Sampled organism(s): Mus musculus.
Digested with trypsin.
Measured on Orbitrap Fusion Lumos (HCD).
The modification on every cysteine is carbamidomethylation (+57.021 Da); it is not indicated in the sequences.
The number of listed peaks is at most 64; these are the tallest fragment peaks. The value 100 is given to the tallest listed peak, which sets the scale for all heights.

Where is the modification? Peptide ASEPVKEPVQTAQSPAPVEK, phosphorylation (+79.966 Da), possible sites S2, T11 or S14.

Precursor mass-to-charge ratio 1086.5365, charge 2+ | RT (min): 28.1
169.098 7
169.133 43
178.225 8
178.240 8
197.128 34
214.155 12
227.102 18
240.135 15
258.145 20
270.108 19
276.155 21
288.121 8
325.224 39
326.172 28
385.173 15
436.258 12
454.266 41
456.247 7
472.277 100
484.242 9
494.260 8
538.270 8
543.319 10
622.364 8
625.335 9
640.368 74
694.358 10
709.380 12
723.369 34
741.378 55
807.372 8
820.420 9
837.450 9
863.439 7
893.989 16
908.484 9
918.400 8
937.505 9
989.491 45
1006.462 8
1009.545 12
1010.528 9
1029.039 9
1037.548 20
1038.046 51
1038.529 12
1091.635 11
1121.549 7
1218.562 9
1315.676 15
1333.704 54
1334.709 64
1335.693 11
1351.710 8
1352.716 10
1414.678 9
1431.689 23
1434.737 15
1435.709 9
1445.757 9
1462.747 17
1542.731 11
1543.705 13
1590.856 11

The modification must be on S14, not on T11, to fit y7 at 807.372 and y9 at 1006.462. For b4 at 385.173, b7 at 741.378 and y13 at 1431.689, S14 gives a match and placement on S2 gives none. The site turns out to be S14: ASEPVKEPVQTAQS[Phospho]PAPVEK.

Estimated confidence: high, 99%
Peak identities:
mz,ion
169.098,internal PA
169.133,internal PV-CO
197.128,internal PV
227.102,internal EP
258.145,y2-H2O
270.108,b3-H2O
276.155,y2
288.121,b3
325.224,internal PVK
326.172,internal EPV
385.173,b4
454.266,y4-H2O
456.247,a5
472.277,y4
484.242,b5
494.260,internal PAPVE
543.319,y5
622.364,y6-H2O
625.335,internal PVQTAQ
640.368,y6
709.380,y7-H3PO4
723.369,b7-H2O
741.378,b7
807.372,y7
820.420,b8-H2O
837.450,y8-H3PO4
893.989,y17-H3PO4++
908.484,y9-H3PO4
918.400,y8-NH3
937.505,b9
1006.462,y9
1009.545,y10-H3PO4
1037.548,precursor-H3PO4++
1218.562,y11-NH3
1333.704,y13-H3PO4
1334.709,y13-H3PO4 isotope
1414.678,y13-NH3
1431.689,y13
1434.737,b14-H3PO4
1462.747,y14-H3PO4
1542.731,y14-H2O
1543.705,y14-NH3
1590.856,y15-H3PO4